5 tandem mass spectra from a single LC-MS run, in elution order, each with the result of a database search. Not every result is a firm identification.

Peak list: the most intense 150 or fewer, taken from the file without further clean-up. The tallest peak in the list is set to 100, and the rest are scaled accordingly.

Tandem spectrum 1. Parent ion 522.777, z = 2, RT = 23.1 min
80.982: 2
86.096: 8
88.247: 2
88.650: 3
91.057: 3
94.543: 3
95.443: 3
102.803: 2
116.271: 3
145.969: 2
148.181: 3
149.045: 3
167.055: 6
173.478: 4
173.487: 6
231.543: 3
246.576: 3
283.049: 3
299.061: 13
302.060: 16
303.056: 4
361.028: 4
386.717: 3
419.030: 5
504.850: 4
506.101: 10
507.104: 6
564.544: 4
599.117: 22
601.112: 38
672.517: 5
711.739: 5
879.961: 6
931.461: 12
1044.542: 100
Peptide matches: no confident match

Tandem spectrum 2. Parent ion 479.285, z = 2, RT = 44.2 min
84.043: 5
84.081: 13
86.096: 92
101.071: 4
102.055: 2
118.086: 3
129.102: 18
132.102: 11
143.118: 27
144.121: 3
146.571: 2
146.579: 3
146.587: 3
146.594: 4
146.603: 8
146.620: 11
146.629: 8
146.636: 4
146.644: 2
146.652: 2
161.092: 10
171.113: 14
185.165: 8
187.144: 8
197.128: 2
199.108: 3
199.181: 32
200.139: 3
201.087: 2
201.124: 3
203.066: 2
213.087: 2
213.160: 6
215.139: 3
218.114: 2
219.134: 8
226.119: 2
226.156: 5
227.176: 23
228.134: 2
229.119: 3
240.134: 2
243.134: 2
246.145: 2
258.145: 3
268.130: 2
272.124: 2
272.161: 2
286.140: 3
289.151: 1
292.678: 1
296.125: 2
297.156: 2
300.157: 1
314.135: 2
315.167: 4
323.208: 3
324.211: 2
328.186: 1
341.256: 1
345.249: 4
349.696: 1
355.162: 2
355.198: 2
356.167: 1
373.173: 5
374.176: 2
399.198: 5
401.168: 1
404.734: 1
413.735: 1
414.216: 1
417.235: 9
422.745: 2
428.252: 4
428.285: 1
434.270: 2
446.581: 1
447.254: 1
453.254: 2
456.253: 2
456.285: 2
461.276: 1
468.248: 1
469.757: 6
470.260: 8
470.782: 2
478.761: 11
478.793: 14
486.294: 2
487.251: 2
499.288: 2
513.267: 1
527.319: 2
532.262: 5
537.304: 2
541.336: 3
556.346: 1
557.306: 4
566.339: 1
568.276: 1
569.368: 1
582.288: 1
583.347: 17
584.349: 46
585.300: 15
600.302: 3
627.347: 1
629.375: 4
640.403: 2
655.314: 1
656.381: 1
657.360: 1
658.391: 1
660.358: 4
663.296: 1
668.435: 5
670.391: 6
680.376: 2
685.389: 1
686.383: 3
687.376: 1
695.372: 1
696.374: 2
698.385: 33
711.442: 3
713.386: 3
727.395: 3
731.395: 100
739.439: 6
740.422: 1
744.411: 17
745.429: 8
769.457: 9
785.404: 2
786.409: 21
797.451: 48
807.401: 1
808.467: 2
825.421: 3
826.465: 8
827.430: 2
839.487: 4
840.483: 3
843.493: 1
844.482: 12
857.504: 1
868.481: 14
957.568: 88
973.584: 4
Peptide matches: {"IIAKDPTSL": "98%"}
Molecular formula: C43H76N10O14
Share of listed intensity explained: 42%
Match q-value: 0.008
Source protein: Glycerol-3-phosphate acyltransferase 4 (GPAT4, Q86UL3)
Protein positions: 80-88
Organism: Homo sapiens
Peaks accounted for: immonium K-NH3 at 84.081 | immonium L/I at 86.096 | y(1) at 132.102 | a(2) at 199.181 | y(2)-H2O at 201.124 | y(2) at 219.134 | b(2) at 227.176 | int(PTS-H2O) at 268.130 | int(PTS) at 286.140 | int(DPT-H2O) at 296.125 | int(DPT) at 314.135 | int(AKD) at 315.167 | int(DPTS) at 401.168 | b(8)-H2O²⁺ at 404.734 | b(8)²⁺ at 413.735 | y(4) at 417.235 | y(8)²⁺ at 422.745 | int(IAKD) at 428.252 | y(5) at 532.262 | b(5) at 541.336 | y(6) at 660.358 | a(7) at 711.442 | y(7)-H2O at 713.386 | y(7) at 731.395 | b(7) at 739.439 | b(8) at 826.465 | y(8) at 844.482 | precursor at 957.568
Probable co-eluting peptide: IVKDLVAQA (2+, m/z 478.79): b(2) at 213.160 | y(2) at 218.114 | y(3) at 289.151 | b(3) at 341.256 | b(4) at 456.285 | b(5) at 569.368 | b(6) at 668.435 | y(8) at 843.493

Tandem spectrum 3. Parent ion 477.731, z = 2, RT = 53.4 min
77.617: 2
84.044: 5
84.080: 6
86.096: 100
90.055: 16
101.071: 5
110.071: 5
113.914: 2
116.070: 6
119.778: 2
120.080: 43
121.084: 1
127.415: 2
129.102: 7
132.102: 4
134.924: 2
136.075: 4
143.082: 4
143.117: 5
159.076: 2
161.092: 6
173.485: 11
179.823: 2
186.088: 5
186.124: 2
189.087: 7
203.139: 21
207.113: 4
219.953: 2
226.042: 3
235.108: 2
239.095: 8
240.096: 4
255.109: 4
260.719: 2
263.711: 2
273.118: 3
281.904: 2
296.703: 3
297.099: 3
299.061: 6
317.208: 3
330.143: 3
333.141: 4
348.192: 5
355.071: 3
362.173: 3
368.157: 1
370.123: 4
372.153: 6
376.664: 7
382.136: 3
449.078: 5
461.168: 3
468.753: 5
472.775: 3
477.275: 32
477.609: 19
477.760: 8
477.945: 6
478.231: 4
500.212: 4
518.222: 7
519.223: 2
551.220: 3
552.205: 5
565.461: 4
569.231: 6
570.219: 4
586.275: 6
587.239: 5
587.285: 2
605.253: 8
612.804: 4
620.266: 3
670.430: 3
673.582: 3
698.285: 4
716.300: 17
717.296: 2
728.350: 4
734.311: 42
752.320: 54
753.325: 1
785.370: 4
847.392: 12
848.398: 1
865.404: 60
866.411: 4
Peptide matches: {"STGSGQSFLA": "95%"}
Molecular formula: C40H63N11O16
Share of listed intensity explained: 61%
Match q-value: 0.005
Source protein: Protein Hook homolog 3 (HOOK3, Q86VS8)
Protein positions: 687-696
Organism: Homo sapiens
Peaks accounted for: immonium Q-NH3 at 84.044 | immonium L/I at 86.096 | y(1) at 90.055 | immonium Q at 101.071 | immonium F at 120.080 | immonium F isotope at 121.084 | int(TG) at 159.076 | a(2) at 161.092 | int(GQ) at 186.088 | b(2) at 189.087 | y(2) at 203.139 | int(SF-CO) at 207.113 | int(SF) at 235.108 | int(SGQ-H2O) at 255.109 | int(SGQ) at 273.118 | int(GSGQ) at 330.143 | b(4) at 333.141 | int(SFL) at 348.192 | b(5)-H2O at 372.153 | b(6)-H2O at 500.212 | b(6) at 518.222 | b(6) isotope at 519.223 | b(7)-H2O at 587.239 | b(7) at 605.253 | b(8)-H2O at 734.311 | b(8) at 752.320 | b(8) isotope at 753.325 | b(9)-H2O at 847.392 | b(9)-H2O isotope at 848.398 | b(9) at 865.404 | b(9) isotope at 866.411

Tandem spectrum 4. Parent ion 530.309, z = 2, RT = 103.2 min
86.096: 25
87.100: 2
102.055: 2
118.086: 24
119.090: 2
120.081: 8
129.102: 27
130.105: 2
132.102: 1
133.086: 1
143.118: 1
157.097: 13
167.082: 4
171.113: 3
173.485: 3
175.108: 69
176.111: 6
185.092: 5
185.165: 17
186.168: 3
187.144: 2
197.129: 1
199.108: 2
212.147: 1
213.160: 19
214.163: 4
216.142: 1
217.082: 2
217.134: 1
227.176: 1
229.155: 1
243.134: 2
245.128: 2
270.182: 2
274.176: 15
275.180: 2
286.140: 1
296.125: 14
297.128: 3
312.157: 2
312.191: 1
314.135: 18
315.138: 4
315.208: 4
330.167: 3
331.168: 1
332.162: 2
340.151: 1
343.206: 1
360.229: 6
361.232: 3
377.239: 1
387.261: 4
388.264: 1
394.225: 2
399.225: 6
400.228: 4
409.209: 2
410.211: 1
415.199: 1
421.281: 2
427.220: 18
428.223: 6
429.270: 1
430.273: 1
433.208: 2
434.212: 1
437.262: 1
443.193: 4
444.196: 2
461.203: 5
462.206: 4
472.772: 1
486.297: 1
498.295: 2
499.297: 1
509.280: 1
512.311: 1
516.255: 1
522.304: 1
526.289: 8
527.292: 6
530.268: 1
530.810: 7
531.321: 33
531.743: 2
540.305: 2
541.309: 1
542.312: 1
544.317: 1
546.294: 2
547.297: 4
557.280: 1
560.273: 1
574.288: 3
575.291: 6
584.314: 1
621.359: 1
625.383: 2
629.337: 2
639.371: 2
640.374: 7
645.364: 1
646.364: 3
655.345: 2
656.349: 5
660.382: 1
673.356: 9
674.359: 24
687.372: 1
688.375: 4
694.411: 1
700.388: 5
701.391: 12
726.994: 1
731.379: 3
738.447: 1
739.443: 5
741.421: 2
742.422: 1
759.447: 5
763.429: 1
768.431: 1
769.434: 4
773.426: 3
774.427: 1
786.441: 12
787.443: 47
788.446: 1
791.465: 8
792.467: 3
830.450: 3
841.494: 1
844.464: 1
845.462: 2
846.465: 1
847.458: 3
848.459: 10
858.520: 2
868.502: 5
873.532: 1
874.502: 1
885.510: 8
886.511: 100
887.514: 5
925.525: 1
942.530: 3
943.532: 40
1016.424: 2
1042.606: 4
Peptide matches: unidentified

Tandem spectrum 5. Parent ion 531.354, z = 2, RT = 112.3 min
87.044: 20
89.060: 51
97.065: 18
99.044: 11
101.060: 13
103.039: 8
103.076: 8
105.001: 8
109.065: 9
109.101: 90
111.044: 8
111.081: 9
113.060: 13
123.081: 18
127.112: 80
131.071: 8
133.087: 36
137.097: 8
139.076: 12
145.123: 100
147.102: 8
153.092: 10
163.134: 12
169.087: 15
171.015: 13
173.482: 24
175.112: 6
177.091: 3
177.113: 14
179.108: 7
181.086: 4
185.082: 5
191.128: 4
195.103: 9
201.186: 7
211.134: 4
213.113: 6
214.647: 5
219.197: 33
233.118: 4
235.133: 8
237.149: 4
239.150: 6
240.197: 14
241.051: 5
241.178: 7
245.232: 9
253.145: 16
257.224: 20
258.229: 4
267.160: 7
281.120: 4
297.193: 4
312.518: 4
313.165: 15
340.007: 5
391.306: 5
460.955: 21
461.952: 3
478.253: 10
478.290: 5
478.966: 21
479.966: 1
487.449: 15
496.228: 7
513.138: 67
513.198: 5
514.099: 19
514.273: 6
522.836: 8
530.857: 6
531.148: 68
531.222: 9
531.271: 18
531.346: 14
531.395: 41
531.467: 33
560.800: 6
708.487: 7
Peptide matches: unknown

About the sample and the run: Sample origin: Homo sapiens. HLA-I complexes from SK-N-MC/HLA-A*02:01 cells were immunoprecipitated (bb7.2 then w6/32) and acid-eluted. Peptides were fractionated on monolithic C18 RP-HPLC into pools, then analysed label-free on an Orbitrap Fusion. Sample details: run type: fraction series; strain: SK-N-MC expressing HLA-A*02:01; material: cells; health: Ewing sarcoma; treatment: untreated; extract: HLA class I peptides (bb7.2 immunoprecipitation); fraction: 5. These are peptides measured without any protease digest. Spectra were acquired on Orbitrap Fusion.